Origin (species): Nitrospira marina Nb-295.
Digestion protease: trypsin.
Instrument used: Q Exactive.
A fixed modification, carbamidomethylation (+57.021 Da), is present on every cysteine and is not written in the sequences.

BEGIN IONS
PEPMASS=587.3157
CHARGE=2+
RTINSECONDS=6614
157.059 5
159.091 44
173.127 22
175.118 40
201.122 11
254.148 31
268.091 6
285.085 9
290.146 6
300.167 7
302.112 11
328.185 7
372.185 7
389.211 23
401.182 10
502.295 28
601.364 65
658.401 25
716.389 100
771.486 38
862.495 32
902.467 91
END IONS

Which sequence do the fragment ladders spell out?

A neutral mass of 1172.617 Da follows from the precursor at m/z 587.3157 with charge 2+.

y series, read from the C-terminus, beginning at water plus a proton (19.018):
y1 175.118: +156.100 = R
y2 290.146: +115.028 = D
y3 389.211: +99.065 = V
y4 502.295: +113.084 = L/I
y5 601.364: +99.069 = V
y6 716.389: +115.025 = D
y7 902.467: +186.078 = W
Subtracting the last y ion from MH+: 271.16 = an unresolved gap

Putting the steps together: [gap 271.16]WDVLVDR. This is not a full sequence. L stands for leucine or isoleucine, which have the same mass.

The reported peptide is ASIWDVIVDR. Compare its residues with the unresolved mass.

The gap of 271.16 is ASI, calculated 271.153.
Total: 1172.619 Da calculated, 1172.617 Da from the precursor.

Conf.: almost certain
Identified fragments: imm. W at 159.09, int SI-CO at 173.13, y1+ at 175.12, int SI at 201.12, b3-H2O+ at 254.15, y2+ at 290.15, int IW at 300.17, int WD at 302.11, int DVI at 328.19, y3-NH3+ at 372.19, y3+ at 389.21, int WDV at 401.18, y4+ at 502.30, y5+ at 601.36, y6+ at 716.39, y7+ at 902.47